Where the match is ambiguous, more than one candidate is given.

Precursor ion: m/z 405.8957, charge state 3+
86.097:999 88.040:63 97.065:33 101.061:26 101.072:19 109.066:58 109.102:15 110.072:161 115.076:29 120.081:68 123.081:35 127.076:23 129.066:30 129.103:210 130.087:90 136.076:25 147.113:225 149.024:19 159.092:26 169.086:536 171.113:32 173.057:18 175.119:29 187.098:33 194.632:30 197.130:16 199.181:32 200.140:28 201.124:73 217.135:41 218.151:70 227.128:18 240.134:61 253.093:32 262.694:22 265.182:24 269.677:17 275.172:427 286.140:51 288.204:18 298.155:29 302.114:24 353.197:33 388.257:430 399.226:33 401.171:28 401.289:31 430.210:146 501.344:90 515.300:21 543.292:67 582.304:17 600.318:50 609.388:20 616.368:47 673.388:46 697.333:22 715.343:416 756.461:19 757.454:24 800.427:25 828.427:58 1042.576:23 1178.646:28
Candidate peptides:
1. KWDLGDILGAK (0.99)
Chemical formula: C56H90N14O16
Calculated mass: 1214.6659 Da
Intensity explained: 71%
Observed mass: 1214.665 Da
Ion assignments:
86.097 imm L/I
88.040 imm D
101.072 GA-28 internal
129.066 GA internal
129.103 y1-18
130.087 y1-17
147.113 y1
159.092 imm W
171.113 LG internal
173.057 GD internal
194.632 y4^2
200.140 y2-18
201.124 y2-17
218.151 y2
275.172 y3
286.140 DLG internal
298.155 b2-17
302.114 WD internal
388.257 y4
399.226 LGDI internal
401.171 DLGD internal
430.210 b3
501.344 y5
515.300 a4
543.292 b4
582.304 b5-18
600.318 b5
616.368 y6
673.388 y7
697.333 b6-18
715.343 b6
828.427 b7

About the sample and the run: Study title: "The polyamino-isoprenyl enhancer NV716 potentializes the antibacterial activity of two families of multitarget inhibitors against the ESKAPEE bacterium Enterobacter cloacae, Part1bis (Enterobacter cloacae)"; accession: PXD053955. Organism of origin: Enterobacter cloacae. The digestion used trypsin. The measurements were made on Q Exactive Plus. Note that fragments of known charge are reported as if singly charged.